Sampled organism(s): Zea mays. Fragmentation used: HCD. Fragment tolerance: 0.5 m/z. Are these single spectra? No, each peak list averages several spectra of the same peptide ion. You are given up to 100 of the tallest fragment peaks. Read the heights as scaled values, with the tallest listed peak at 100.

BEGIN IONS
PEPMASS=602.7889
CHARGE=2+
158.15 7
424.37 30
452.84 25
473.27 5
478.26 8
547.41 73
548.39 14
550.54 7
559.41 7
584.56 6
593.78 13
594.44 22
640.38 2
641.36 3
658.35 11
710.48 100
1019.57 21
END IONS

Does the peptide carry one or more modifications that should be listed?
No, there is none to report.

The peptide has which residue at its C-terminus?
The residue is arginine (R).

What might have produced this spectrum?
ANDGHYGLTTR
P(correct): 99%

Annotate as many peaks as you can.
424.37 = y7++, 452.84 = y8++, 473.27 = y4-NH3, 478.26 = b5-NH3, 547.41 = y5, 548.39 = y5 13C, 593.78 = precursor-H2O++, 640.38 = b6-H2O, 641.36 = b6-NH3, 658.35 = b6, 710.48 = y6, 1019.57 = y9

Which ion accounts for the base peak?
You are looking at y6 at m/z 710.48, which corresponds to the last 6 residues (YGLTTR), charge 1+.

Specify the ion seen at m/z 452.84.
The peak at m/z 452.84 is assigned to y8++, which represents the last 8 residues (GHYGLTTR), charge 2+.

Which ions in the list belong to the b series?
b6.